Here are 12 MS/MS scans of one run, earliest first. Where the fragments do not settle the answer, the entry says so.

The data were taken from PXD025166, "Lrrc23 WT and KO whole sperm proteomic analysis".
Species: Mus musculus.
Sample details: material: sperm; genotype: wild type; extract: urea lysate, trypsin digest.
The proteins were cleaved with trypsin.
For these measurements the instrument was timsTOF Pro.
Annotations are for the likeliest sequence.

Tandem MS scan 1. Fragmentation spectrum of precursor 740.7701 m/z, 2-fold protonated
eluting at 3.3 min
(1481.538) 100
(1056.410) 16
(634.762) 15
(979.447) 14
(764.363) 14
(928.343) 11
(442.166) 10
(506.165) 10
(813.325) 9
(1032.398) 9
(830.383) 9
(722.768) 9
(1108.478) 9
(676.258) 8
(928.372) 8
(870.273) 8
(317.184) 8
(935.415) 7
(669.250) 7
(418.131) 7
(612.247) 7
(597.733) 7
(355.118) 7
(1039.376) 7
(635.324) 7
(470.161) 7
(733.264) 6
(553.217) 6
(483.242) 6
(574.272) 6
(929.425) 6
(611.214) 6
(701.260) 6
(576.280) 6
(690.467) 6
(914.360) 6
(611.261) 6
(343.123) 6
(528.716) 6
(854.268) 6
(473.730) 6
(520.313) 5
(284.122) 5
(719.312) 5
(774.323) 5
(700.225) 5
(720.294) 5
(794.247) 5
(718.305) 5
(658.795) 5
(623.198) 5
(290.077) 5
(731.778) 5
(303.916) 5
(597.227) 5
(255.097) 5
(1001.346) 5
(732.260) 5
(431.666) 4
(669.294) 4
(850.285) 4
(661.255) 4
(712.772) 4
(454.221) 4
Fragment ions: 611.26 (y4), 813.33 (y6), 928.34 (y7), 1056.41 (y8), 528.72 (y8^2+), 597.23 (y9^2+), 870.27 (b8), 1039.38 (y8-17), 731.78 (parent-18^2+), 732.26 (parent-17^2+), 597.73 (y9^2+ 13C)
Proposed peptide: GDDHQDSDEFC(cam)R - 0.80; something else - 0.20

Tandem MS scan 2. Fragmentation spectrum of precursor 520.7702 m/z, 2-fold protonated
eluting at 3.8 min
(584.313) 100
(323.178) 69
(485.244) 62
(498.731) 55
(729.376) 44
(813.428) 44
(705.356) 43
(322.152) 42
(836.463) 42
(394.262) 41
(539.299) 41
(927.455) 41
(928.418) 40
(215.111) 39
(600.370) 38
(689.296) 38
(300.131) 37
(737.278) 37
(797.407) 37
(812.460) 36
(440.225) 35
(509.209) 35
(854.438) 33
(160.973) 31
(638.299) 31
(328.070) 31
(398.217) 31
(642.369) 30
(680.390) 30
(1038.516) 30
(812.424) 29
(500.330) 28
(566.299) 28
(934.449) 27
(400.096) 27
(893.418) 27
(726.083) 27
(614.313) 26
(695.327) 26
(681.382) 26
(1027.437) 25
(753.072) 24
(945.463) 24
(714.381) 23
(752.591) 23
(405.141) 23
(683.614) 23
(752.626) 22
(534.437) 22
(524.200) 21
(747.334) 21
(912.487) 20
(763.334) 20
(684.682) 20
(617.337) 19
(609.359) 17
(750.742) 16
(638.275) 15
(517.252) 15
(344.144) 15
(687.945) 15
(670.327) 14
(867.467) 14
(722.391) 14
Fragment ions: 398.22 (y3), 485.24 (y4), 584.31 (y5), 812.42 (y7), 927.46 (y8), 344.14 (b3), 566.30 (y5-18)
Proposed peptide: IDDIVSGH(cam)K - 0.70; something else - 0.30

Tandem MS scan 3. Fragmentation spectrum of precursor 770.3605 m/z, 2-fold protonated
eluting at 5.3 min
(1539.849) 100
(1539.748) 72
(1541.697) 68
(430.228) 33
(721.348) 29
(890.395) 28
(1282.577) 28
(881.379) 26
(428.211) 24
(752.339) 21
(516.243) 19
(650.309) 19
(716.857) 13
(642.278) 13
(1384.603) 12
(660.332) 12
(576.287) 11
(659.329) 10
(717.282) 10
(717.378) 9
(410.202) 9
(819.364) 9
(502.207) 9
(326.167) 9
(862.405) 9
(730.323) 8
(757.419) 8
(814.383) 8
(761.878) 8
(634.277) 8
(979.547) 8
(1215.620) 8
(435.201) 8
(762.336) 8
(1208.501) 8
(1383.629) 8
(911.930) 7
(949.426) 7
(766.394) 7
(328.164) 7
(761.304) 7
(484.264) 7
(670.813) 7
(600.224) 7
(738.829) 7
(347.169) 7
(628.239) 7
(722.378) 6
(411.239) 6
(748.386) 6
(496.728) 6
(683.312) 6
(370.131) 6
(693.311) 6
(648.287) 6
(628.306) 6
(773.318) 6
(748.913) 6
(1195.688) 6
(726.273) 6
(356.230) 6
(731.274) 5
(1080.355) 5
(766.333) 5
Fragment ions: 430.23 (y4), 650.31 (y6), 721.35 (y7), 881.38 (y8), 1282.58 (y12), 1383.63 (y13), 659.33 (b6), 819.36 (b7), 890.40 (b8), 683.31 (y13-18^2+), 428.21 (b4-18), 862.41 (a8)
Proposed peptide: (cam)-VTSTNVC(cam)AGYPEGK - 0.40; something else - 0.60

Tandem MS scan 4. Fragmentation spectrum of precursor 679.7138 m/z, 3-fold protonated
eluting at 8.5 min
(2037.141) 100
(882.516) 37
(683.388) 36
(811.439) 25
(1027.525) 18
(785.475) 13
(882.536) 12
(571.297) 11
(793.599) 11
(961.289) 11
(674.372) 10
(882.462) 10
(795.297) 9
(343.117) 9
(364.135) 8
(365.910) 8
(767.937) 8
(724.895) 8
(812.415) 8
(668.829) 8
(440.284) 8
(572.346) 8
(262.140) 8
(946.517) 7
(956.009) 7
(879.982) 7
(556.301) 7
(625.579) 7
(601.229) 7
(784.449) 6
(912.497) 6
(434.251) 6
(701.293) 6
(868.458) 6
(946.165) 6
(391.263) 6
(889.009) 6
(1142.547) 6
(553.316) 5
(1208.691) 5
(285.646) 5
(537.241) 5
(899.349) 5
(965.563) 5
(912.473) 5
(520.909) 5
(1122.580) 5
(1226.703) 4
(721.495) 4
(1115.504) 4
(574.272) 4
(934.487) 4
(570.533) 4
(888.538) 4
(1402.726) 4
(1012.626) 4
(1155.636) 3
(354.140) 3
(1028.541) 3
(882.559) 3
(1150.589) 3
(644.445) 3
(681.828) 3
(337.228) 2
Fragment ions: 262.14 (y2), 785.48 (y7), 882.54 (y8), 1226.70 (y11), 683.39 (b5), 811.44 (b6), 912.50 (b7), 1027.53 (b8), 1155.64 (b9), 1208.69 (y11-18), 674.37 (b11-18^2+), 724.90 (b12-18^2+), 879.98 (b15-17^2+), 2037.14 (parent)
Proposed peptide: (cam)-LRNELQTDKPITPLVDK - 0.25; LRNE(cam)LQTDKPITPLVDK - 0.05; something else - 0.70

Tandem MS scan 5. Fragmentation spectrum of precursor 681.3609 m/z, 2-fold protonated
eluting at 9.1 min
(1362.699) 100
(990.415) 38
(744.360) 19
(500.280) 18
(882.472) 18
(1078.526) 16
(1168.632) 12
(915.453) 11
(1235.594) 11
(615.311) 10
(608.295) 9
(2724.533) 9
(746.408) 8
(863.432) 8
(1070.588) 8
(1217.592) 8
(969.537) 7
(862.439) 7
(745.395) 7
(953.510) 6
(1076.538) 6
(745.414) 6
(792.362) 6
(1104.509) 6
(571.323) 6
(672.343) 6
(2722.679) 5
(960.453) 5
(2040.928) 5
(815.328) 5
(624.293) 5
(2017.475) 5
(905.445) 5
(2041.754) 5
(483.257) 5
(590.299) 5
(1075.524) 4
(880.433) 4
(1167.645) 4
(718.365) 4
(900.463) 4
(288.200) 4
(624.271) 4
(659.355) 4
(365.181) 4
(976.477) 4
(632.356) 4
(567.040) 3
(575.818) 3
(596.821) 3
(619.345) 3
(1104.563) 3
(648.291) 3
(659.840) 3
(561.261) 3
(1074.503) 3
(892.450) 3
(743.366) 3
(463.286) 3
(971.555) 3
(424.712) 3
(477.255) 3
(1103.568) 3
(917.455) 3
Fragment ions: 288.20 (y2), 500.28 (y4), 615.31 (y5), 743.37 (y6), 969.54 (y8), 1070.59 (y9), 1167.65 (y10), 619.35 (b5), 862.44 (b7), 1074.50 (b9), 483.26 (y4-17), 575.82 (y10-17^2+)
Proposed peptide: H(cam)PTLLQDPDLR - 0.20; (cam)-HPTLLQDPDLR - 0.20; something else - 0.60

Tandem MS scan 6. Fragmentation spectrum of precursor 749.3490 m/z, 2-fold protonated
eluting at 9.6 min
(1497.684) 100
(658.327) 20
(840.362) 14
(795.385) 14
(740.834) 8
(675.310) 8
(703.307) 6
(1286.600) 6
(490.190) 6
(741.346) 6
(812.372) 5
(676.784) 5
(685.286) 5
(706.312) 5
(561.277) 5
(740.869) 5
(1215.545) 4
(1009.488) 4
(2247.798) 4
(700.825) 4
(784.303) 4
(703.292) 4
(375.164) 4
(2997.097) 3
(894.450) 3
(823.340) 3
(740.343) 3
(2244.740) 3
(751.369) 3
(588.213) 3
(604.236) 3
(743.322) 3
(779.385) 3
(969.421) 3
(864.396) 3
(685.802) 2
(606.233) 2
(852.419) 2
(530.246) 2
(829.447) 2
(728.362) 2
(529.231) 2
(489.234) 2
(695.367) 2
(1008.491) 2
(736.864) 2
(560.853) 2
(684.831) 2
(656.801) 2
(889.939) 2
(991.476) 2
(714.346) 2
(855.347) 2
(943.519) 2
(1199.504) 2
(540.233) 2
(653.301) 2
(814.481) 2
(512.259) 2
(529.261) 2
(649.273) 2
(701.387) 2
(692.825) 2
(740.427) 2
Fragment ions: 561.28 (y4), 658.33 (y5), 795.39 (y6), 894.45 (y7), 1008.49 (y8), 1286.60 (y10), 700.83 (y11^2+), 375.16 (b3), 490.19 (b4), 604.24 (b5), 703.31 (b6), 840.36 (b7), 991.48 (y8-17), 685.29 (b6-18), 823.34 (b7-17), 675.31 (a6), 740.34 (parent-18^2+), 740.83 (parent-17^2+), 1497.68 (parent)
Proposed peptide: PNYDNVHPNYHK - 0.99
Mass error: +2.5 ppm
Protein's organism: Mus musculus

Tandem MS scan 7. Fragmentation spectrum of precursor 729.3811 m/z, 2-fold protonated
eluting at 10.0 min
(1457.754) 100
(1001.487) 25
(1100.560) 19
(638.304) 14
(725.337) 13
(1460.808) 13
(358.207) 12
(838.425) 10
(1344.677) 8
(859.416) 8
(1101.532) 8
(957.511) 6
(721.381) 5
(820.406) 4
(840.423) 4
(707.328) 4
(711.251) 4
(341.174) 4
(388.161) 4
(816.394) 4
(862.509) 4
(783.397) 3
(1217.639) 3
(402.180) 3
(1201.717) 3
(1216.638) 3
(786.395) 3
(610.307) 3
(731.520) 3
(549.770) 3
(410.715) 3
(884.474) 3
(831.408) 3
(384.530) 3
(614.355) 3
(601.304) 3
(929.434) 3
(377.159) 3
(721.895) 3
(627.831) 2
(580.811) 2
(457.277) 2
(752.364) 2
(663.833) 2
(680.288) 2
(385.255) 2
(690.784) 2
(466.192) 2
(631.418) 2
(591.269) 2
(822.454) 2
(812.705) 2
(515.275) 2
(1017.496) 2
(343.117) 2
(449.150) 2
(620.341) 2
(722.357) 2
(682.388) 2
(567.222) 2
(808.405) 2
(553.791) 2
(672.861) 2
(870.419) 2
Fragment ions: 358.21 (y3), 457.28 (y4), 620.34 (y5), 957.51 (y8), 1216.64 (y10), 1344.68 (y11), 402.18 (b3), 638.30 (b5), 725.34 (b6), 838.43 (b7), 1001.49 (b8), 1100.56 (b9), 663.83 (y11-18^2+), 707.33 (b6-18), 820.41 (b7-18), 410.72 (b7-18^2+), 1457.75 (parent), 1217.64 (y10 13C)
Proposed peptide: LQC(cam)VHSIYVPNK - 0.99
Mass error: -1.4 ppm
Protein's organism: Mus musculus

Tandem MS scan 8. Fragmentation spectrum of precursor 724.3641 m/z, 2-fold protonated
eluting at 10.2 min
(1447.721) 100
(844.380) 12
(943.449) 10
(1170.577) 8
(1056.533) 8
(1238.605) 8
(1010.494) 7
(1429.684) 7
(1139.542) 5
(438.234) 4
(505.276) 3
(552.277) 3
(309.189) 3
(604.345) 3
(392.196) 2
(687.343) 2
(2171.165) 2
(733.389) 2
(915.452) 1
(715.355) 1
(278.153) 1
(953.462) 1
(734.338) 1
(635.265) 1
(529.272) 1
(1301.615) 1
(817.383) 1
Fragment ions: none made
Proposed peptide: no peptide assigned

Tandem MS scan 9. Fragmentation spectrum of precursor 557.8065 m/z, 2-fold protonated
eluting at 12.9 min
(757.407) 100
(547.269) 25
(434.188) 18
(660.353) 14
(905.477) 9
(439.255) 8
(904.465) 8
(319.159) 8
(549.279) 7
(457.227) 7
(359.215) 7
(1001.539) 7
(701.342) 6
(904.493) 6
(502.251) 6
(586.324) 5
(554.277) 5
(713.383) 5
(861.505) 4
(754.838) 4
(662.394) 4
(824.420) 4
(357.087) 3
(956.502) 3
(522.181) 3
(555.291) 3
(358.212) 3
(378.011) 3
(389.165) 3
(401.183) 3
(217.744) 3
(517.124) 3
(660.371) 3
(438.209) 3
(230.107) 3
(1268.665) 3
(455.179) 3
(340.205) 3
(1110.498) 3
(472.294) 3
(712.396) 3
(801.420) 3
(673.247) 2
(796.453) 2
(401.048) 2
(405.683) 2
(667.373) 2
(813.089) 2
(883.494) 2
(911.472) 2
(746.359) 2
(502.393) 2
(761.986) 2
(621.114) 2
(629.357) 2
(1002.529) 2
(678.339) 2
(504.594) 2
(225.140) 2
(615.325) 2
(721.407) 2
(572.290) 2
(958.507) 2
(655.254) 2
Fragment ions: 319.16 (y2), 434.19 (y3), 547.27 (y4), 660.35 (y5), 757.41 (y6), 904.47 (y7), 358.21 (b3), 796.45 (b7), 340.21 (b3-18), 439.26 (internal PIID)
Proposed peptide: LPFPIIDD(cam)K - 0.70; LPFPIIDDK(cam) - 0.05; something else - 0.25

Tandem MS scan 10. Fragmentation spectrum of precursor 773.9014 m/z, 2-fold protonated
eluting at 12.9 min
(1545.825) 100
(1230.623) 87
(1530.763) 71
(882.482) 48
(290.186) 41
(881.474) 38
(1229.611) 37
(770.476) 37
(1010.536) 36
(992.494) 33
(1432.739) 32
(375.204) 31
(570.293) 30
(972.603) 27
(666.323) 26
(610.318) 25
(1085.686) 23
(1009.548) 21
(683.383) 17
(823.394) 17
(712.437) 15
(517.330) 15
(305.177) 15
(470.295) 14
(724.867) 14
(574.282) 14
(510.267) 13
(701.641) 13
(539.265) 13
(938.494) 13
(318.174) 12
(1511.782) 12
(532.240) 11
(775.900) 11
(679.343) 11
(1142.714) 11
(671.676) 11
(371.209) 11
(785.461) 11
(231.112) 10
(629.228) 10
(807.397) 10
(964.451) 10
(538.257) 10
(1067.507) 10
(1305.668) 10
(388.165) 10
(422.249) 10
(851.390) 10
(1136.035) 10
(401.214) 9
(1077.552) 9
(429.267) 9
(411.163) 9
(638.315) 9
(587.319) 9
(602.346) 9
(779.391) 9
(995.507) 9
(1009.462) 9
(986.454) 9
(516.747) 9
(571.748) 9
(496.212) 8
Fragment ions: 570.29 (y4), 683.38 (y5), 881.47 (y7), 1009.55 (y8), 1229.61 (y10), 375.20 (b3), 538.26 (b4), 666.32 (b5), 992.49 (y8-17), 290.19 (a2), 638.32 (internal PTIYY)
Proposed peptide: (cam)-LFGYQPTIYYPK - 0.70; something else - 0.30

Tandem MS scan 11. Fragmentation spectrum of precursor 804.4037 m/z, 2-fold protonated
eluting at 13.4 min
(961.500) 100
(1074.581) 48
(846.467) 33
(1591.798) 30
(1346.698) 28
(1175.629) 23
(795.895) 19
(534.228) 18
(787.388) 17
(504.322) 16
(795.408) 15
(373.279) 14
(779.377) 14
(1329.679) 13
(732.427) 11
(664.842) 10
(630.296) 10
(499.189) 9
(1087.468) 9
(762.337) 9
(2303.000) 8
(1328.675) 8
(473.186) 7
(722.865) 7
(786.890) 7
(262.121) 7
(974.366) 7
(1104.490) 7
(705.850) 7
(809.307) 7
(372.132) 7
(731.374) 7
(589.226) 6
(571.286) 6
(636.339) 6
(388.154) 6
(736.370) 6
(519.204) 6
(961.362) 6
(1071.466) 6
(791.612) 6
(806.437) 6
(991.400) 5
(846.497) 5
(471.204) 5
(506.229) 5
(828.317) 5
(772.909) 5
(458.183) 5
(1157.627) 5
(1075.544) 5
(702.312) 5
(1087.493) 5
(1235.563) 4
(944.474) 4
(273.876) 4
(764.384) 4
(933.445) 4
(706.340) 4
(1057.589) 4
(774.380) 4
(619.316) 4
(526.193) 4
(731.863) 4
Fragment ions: 373.28 (y3), 504.32 (y4), 732.43 (y6), 846.47 (y7), 961.50 (y8), 1074.58 (y9), 1175.63 (y10), 1346.70 (y12), 262.12 (b2), 534.23 (b5), 762.34 (b7), 991.40 (b9), 1104.49 (b10), 944.47 (y8-17), 1157.63 (y10-18), 636.34 (y11-18^2+), 1328.68 (y12-18), 1329.68 (y12-17), 664.84 (y12-18^2+), 1087.47 (b10-17), 506.23 (a5), 795.41 (parent-18^2+), 795.90 (parent-17^2+), 458.18 (internal LDND)
Proposed peptide: FNGNTLDNDIMLIK - 0.99
Mass error: -6.0 ppm
Protein's organism: Sus scrofa

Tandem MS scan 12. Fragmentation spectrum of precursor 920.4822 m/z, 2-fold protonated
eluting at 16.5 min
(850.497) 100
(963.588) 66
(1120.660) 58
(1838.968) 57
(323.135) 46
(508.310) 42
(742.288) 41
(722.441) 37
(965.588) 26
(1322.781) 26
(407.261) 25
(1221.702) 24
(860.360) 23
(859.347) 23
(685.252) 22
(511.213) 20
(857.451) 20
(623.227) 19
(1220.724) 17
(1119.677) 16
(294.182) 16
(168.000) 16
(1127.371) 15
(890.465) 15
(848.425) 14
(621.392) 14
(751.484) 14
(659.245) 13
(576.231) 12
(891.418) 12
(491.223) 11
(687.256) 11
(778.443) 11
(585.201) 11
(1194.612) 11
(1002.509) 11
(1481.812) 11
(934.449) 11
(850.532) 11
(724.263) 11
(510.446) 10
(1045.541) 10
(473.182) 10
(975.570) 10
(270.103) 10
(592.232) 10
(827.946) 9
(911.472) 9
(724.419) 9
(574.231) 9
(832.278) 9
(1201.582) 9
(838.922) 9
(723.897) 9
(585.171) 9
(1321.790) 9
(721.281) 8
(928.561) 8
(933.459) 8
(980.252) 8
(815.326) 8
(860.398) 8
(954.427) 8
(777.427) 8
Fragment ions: 294.18 (y2), 407.26 (y3), 508.31 (y4), 621.39 (y5), 722.44 (y6), 850.50 (y7), 963.59 (y8), 1119.68 (y10), 1220.72 (y11), 1321.79 (y12), 1481.81 (y13), 721.28 (b6), 270.10 (b2-18), 859.35 (b8-18), 911.47 (parent-18^2+)
Proposed peptide: (cam)-ETAC(cam)TTGVLQTLTLFK - 0.55; E(cam)TAC(cam)TTGVLQTLTLFK - 0.15; something else - 0.30